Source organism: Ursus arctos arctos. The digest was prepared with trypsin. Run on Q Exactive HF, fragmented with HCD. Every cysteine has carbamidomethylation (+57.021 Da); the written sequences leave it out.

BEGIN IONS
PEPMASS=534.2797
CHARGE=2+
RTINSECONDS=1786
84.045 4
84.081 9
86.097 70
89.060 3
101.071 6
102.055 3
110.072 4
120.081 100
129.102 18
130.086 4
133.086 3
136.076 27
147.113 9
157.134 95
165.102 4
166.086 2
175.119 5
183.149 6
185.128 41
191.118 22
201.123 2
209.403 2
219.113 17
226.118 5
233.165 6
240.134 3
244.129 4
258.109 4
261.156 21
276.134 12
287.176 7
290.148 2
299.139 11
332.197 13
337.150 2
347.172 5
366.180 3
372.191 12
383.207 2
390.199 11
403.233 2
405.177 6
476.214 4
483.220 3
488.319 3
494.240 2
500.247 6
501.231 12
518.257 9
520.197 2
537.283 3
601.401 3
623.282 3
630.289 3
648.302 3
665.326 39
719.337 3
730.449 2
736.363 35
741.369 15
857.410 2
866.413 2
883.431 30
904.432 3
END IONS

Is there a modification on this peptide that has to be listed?
None.

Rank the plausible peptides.
#1 ALFAFQENK: 99%

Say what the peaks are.
84.045 -> imm E-H2O, 84.081 -> imm K-NH3, 86.097 -> imm L/I, 101.071 -> imm Q, 102.055 -> imm E, 120.081 -> imm F, 129.102 -> y1-H2O, 130.086 -> y1-NH3, 147.113 -> y1, 157.134 -> a2, 185.128 -> b2, 191.118 -> FA-CO internal, 219.113 -> FA internal, 244.129 -> y2-NH3, 258.109 -> QE internal, 261.156 -> y2, 276.134 -> FQ internal, 332.197 -> b3, 347.172 -> AFQ internal, 366.180 -> FAF internal, 372.191 -> y3-H2O, 390.199 -> y3, 403.233 -> b4, 405.177 -> FQE internal, 476.214 -> AFQE internal, 494.240 -> FAFQ internal, 500.247 -> y4-H2O, 501.231 -> y4-NH3, 518.257 -> y4, 648.302 -> y5-NH3, 665.326 -> y5, 719.337 -> y6-NH3, 736.363 -> y6, 883.431 -> y7